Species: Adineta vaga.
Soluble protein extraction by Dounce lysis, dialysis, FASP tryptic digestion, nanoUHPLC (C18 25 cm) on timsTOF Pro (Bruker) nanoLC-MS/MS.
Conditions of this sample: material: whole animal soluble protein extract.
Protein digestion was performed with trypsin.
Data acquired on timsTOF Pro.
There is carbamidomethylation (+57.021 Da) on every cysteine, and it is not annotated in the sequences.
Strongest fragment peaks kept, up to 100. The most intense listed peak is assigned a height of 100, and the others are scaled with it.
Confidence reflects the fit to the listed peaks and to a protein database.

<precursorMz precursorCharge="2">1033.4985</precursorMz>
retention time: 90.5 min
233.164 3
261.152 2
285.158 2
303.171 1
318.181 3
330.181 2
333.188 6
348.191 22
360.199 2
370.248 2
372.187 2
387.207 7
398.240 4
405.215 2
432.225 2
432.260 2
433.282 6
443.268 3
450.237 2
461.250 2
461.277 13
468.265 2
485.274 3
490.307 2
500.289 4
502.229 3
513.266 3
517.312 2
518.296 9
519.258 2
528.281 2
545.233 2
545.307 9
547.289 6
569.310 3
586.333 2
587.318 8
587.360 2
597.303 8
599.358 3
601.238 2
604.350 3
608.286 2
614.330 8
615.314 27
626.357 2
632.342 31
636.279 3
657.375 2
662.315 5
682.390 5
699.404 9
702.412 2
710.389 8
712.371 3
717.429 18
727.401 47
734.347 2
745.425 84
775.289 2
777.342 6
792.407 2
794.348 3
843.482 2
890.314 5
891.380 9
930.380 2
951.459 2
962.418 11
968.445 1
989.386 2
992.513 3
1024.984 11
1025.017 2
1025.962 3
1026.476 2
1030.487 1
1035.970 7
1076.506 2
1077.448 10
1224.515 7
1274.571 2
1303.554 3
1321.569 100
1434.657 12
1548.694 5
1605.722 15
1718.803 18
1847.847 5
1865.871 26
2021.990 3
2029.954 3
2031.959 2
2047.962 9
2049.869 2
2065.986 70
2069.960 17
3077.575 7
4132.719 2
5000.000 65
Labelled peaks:
333.188  y2
432.260  y3
547.289  y4
662.315  y5
777.342  y6
891.380  y7
962.418  y8
1077.448  y9
1224.515  y10
1321.569  y11
1434.657  y12
1548.694  y13
1605.722  y14
1718.803  y15
1865.871  y16
348.191  b3
461.277  b4
518.296  b5
632.342  b6
745.425  b7
1303.554  y11-H2O
794.348  y14-H2O^2
1847.847  y16-H2O
330.181  b3-H2O
443.268  b4-H2O
500.289  b5-H2O
614.330  b6-H2O
615.314  b6-NH3
433.282  a4
717.429  a7
1024.984  prec-NH3^2
2065.986  prec
285.158  internal IGN
318.181  internal FIG
398.240  internal IGNL
432.225  internal FIGN
545.233  internal PFDAN
Best hit: SIFIGNLPFDANDDDVWK, probability 0.99
Formula: C95H136N22O30
Monoisotopic mass: 2064.9793 Da
Precursor mass error: +1.5 ppm
Matched intensity: 64%
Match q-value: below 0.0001